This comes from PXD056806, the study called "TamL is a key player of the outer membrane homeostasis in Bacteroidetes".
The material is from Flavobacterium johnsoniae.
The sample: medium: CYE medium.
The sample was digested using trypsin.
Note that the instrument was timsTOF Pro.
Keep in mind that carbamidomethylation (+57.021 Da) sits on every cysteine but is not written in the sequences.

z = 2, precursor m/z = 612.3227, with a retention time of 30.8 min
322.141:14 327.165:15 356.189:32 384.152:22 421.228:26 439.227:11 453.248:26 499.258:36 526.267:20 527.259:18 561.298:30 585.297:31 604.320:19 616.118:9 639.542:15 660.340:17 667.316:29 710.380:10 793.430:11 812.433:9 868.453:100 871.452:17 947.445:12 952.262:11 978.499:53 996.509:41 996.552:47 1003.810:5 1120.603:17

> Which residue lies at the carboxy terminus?
R = arginine.

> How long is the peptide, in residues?
11 residues in total.

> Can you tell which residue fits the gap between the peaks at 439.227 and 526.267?
With a residue mass of 87.032, serine (S) matches the gap of 87.040.

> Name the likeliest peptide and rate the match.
{"NIQGTAISTYR": "99%"}

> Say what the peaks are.
439.227 (y3), 526.267 (y4), 710.380 (y6), 868.453 (y8), 996.509 (y9), 356.189 (b3), 585.297 (b6), 793.430 (y7-H2O), 978.499 (y9-H2O)

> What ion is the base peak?
The peak at m/z 868.453 is the ion y8, which here means the last 8 residues (GTAISTYR), charge 1+.